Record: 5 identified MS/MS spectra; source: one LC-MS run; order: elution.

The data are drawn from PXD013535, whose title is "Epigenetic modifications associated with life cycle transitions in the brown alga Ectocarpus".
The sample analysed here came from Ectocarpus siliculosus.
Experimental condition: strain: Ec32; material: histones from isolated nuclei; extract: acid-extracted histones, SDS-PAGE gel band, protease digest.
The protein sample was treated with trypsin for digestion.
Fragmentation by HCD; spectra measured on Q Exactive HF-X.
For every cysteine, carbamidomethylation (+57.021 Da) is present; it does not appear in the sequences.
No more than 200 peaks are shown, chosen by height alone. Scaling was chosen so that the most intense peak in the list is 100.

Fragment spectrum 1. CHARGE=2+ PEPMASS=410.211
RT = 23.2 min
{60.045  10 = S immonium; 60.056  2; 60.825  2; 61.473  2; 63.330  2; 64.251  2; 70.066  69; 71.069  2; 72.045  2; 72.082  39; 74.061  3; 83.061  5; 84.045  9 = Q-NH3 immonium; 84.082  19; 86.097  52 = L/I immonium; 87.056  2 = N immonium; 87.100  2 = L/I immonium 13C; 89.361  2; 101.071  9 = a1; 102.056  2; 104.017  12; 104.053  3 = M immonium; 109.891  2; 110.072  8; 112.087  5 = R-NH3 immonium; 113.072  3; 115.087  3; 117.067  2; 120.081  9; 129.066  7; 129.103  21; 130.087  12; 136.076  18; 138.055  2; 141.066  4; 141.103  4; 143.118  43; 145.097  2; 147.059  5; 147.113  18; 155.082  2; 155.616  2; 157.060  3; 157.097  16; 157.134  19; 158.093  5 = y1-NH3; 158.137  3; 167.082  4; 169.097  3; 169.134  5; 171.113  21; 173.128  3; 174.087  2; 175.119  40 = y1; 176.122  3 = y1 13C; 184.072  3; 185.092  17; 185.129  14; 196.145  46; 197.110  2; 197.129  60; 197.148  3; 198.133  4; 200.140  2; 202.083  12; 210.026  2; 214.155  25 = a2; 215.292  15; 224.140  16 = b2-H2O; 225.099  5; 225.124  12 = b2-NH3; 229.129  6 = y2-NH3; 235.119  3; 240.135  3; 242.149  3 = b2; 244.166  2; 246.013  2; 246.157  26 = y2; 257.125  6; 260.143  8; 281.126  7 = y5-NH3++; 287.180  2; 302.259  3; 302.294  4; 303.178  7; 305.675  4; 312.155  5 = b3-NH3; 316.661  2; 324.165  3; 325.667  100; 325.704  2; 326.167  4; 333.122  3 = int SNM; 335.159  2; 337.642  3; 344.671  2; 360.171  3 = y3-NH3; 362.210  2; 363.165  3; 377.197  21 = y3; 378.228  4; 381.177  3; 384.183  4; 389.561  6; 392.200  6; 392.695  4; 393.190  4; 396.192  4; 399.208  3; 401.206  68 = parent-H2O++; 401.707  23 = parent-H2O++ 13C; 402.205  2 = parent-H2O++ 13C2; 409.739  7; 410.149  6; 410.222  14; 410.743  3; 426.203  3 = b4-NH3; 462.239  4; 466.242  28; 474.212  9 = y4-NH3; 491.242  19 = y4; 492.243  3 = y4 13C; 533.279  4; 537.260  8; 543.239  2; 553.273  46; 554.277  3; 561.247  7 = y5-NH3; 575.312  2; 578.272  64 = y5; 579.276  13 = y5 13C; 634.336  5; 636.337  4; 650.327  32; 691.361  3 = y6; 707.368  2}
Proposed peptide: QLSNMAR [secure, 99%]
Chemical formula: C32H58N12O11S | Intensity explained: 33%

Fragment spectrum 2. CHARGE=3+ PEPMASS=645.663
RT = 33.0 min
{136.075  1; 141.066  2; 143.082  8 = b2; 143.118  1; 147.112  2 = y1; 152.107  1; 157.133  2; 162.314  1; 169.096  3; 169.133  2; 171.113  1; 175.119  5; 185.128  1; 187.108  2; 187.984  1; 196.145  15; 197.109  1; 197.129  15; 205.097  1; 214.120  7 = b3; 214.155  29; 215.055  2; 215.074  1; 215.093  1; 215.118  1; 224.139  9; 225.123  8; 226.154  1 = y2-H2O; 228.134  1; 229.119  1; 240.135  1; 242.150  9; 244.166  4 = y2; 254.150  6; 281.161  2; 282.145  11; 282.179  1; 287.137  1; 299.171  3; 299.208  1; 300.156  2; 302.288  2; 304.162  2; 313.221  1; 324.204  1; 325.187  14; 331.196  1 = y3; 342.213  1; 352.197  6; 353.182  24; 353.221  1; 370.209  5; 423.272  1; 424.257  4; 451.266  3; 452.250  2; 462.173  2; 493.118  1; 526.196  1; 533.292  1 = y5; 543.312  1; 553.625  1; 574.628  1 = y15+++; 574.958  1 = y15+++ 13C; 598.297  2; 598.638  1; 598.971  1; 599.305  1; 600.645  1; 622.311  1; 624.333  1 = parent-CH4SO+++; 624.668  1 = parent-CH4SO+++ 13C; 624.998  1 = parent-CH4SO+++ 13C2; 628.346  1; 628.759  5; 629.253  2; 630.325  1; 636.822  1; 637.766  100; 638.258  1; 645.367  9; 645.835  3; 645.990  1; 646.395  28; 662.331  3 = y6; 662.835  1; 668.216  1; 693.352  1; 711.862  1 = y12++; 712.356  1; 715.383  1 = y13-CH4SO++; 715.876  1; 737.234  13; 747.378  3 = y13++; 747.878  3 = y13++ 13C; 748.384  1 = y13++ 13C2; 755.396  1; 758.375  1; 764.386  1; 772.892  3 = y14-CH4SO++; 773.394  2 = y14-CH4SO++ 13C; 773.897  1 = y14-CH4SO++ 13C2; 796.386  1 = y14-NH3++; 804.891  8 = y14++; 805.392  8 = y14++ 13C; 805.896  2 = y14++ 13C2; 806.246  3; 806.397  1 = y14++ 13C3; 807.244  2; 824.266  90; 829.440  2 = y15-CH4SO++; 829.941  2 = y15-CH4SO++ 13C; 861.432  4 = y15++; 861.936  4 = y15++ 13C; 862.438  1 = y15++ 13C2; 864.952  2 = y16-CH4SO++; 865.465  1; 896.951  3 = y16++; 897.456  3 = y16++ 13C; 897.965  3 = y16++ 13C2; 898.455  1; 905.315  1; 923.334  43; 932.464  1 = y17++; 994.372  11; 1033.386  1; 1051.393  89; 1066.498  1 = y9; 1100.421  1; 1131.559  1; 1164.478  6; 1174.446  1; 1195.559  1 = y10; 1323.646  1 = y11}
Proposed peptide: AAALDAVKEEM[+15.9949]KETTSPK [probable, 90%]
Chemical formula: C81H139N21O31S | Intensity explained: 13%

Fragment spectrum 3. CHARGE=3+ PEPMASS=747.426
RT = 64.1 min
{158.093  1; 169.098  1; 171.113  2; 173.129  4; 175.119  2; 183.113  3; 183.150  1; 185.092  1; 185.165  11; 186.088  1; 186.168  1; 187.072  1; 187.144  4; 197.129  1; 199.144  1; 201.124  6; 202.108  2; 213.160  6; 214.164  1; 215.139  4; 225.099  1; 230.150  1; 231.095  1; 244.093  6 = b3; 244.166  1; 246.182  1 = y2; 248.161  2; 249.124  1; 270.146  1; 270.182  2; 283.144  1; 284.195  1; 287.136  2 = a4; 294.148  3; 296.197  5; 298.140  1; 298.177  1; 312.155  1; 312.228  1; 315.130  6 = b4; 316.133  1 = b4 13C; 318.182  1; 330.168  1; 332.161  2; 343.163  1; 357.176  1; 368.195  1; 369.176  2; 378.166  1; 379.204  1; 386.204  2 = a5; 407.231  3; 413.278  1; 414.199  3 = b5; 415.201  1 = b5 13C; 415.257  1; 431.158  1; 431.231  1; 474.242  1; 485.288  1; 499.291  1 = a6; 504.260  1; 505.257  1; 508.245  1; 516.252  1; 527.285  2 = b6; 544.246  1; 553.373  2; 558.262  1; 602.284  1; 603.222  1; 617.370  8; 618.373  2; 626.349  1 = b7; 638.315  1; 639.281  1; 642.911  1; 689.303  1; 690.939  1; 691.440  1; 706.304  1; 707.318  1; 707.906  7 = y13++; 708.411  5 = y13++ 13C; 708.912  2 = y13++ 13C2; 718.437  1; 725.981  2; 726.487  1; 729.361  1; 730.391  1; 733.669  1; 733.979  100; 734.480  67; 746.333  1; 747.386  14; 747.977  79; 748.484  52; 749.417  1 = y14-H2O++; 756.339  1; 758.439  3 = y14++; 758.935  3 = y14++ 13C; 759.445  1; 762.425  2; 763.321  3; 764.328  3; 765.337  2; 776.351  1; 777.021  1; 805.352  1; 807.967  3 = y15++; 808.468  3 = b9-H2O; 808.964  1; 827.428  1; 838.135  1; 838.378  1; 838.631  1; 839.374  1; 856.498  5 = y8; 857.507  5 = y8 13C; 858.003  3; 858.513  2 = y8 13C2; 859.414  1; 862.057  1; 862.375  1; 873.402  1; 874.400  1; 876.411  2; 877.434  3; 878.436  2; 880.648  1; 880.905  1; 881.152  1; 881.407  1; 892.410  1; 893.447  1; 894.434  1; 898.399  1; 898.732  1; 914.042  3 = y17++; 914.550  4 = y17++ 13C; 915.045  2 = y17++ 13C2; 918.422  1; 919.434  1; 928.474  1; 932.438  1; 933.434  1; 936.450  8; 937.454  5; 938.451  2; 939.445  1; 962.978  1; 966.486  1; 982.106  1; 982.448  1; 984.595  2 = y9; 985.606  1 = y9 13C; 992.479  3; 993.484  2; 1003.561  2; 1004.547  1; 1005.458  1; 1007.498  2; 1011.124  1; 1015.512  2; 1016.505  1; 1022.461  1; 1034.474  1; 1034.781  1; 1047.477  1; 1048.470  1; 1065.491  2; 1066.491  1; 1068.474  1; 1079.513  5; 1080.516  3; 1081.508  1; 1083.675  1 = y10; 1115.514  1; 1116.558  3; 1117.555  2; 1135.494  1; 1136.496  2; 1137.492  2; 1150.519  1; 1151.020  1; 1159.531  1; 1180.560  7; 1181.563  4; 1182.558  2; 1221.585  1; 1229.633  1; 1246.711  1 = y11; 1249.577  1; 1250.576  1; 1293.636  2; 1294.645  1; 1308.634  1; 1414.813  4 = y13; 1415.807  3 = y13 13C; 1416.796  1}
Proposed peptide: GADAVLVVTPAYVKPSQQGLVK [probable, 90%]
Chemical formula: C102H170N26O30 | Intensity explained: 13%
Probable second peptide in the scan: VTITSDEMPILM[+15.9949]K [z=2] - 201.124 (b2), 294.148 (y2), 407.231 (y3), 415.257 (b4), 617.370 (y5), 992.479 (y8), 1079.513 (y9), 1180.560 (y10)

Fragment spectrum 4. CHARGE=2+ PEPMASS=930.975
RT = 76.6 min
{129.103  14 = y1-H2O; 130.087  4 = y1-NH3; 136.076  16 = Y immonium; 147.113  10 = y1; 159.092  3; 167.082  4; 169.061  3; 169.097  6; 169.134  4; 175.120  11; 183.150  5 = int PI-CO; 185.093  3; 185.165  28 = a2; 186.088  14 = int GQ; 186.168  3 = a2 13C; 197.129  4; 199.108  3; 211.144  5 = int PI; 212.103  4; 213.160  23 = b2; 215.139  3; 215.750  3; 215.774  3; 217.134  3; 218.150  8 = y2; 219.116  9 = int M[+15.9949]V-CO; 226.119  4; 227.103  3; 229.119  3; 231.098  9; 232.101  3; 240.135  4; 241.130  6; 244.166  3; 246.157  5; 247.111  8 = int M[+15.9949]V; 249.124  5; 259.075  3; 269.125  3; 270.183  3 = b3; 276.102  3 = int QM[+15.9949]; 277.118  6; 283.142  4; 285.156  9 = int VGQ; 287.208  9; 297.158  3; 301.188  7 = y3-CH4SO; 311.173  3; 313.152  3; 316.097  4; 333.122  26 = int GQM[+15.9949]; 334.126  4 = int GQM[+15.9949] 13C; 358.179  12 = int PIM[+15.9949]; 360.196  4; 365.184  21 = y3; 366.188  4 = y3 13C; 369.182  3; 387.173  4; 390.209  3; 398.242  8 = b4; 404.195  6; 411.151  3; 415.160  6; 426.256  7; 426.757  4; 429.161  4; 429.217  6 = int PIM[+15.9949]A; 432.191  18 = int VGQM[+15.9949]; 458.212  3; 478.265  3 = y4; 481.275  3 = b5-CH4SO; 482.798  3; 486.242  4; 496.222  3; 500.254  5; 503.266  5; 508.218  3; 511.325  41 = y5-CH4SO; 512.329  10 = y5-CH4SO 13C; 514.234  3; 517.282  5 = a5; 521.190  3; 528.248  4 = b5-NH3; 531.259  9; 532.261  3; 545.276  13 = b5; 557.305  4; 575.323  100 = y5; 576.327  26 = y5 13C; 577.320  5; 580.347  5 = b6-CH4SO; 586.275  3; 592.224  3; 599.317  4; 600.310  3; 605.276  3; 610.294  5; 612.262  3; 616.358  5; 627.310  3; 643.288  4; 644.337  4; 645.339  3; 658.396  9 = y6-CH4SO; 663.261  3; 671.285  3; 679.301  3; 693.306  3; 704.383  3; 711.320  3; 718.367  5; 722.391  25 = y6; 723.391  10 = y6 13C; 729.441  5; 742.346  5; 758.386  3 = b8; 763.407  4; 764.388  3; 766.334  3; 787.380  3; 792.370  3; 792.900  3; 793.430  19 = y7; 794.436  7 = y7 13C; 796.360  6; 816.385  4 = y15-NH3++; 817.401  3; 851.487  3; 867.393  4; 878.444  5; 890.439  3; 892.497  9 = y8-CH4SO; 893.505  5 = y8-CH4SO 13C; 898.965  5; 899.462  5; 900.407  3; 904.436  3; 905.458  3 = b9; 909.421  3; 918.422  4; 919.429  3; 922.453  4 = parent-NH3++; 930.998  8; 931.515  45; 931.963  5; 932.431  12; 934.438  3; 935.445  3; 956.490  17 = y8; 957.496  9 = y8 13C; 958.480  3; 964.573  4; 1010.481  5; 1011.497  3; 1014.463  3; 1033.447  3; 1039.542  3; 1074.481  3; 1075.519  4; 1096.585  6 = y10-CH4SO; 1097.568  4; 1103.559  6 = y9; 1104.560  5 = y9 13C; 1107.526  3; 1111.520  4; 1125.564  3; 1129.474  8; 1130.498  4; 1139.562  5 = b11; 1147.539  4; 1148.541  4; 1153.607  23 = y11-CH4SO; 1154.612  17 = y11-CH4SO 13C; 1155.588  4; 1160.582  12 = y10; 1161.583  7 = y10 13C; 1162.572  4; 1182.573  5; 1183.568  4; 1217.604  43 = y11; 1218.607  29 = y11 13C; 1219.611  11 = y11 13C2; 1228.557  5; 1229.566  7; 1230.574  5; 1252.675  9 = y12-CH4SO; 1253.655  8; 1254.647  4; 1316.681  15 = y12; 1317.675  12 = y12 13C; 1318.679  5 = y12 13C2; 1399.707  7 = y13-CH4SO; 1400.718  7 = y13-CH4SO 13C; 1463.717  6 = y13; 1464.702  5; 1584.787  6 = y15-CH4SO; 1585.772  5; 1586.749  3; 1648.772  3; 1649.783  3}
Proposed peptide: IVGQM[+15.9949]VGGFYAFPIM[+15.9949]AK [secure, 99%]
Chemical formula: C87H133N19O22S2 | Intensity explained: 59%

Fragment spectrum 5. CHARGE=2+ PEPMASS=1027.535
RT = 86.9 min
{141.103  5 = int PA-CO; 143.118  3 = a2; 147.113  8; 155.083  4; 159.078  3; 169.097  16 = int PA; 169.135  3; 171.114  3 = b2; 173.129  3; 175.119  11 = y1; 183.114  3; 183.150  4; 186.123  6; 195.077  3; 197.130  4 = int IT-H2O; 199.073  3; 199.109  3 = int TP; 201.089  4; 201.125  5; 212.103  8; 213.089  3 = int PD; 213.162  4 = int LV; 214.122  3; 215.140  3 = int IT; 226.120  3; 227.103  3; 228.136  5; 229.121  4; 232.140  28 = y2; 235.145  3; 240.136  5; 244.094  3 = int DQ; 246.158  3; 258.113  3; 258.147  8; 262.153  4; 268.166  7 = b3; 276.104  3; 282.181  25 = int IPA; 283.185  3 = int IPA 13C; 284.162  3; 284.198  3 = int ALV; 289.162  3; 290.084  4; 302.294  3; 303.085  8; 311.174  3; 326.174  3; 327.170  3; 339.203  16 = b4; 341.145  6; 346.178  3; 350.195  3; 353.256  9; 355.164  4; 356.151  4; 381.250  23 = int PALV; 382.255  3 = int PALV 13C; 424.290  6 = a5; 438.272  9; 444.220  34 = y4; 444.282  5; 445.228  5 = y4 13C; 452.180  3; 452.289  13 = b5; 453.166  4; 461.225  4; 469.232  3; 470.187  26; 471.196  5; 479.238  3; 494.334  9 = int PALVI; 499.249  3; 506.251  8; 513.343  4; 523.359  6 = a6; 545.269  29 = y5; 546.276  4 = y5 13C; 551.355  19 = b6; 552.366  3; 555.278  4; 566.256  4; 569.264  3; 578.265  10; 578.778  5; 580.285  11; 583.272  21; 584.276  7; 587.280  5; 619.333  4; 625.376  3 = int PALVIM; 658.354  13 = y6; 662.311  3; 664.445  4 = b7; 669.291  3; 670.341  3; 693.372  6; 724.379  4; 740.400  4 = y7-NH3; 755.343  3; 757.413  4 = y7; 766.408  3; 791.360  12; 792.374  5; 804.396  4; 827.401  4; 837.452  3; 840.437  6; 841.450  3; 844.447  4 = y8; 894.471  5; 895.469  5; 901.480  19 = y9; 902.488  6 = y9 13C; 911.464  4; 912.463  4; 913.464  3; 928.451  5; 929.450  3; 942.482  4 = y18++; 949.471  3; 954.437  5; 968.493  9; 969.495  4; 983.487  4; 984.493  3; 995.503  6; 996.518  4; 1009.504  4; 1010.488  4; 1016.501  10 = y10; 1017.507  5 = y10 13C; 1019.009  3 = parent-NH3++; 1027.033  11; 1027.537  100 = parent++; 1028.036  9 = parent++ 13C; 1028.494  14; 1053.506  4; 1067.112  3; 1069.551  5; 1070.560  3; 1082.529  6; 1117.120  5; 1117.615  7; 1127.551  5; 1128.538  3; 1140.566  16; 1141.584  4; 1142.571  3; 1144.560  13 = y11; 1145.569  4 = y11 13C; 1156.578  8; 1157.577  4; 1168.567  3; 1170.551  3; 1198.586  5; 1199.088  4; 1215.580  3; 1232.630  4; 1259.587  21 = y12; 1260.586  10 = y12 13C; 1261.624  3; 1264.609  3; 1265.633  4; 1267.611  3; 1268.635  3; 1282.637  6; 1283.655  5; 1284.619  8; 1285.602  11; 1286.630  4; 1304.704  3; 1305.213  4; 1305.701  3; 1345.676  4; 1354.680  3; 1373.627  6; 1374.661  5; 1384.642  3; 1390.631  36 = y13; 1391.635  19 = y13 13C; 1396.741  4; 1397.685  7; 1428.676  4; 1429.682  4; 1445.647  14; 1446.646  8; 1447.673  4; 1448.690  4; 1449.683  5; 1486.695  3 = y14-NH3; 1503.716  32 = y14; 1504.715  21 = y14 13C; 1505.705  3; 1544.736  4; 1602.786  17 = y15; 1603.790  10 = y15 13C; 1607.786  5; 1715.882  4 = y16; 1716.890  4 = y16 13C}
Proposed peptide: GIPALVIMDQDGSVITPDGR [secure, 99%]
Chemical formula: C88H148N24O30S | Intensity explained: 48%